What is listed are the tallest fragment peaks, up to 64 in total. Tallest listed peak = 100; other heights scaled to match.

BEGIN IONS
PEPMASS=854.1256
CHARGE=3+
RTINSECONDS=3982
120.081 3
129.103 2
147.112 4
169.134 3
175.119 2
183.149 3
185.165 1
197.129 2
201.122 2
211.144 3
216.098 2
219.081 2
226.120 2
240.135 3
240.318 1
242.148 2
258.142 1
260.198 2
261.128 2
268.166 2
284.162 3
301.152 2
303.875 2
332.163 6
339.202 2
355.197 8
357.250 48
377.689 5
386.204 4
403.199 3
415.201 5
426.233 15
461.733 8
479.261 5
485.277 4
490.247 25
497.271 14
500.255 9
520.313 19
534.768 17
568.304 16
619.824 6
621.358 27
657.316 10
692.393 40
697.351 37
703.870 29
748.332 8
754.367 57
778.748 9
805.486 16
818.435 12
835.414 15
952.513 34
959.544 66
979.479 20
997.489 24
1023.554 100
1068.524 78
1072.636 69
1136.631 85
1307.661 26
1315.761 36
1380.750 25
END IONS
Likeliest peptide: PVSAAAAEGVSGALGSVLAM(+15.99)LATYPLK (99%)
Modifications: oxidation on M20; Chemical formula: C114H190N28O36S; Matched intensity: 76%; Precursor neutral mass: 2559.355 Da
Peak identities:
147.112: y1+
260.198: y2+
357.250: y3+
520.313: y4+
621.358: y5+
692.393: y6+
805.486: y7+
952.513: y8+
1023.554: y9+
1136.631: y10+
197.129: b2+
284.162: b3+
355.197: b4+
426.233: b5+
497.271: b6+
568.304: b7+
697.351: b8+
754.367: b9+
997.489: b12+
1068.524: b13+
129.103: y1-H2O+
1072.636: y10-CH4SO+
1315.761: y13-CH4SO+
479.261: b6-H2O+
835.414: b10-H2O+
979.479: b12-H2O+
1307.661: b16-H2O+
169.134: a2+
183.149: int PL-CO
211.144: int PL
216.098: int SGA
219.081: int AM(+15.99)
240.135: int VSA-H2O
242.148: int GAL
258.142: int VSA
261.128: int M(+15.99)L
301.152: int SAAA
332.163: int LAM(+15.99)
403.199: int AM(+15.99)LA

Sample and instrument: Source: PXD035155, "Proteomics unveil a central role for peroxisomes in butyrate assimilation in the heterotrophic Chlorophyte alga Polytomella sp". Sample source (organism): Polytomella sp. SAG 198.80. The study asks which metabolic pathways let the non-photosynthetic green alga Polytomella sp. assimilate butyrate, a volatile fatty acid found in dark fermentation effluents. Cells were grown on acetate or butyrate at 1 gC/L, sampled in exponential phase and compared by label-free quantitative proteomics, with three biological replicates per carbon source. Digestion enzyme: trypsin. Spectra from Q Exactive HF.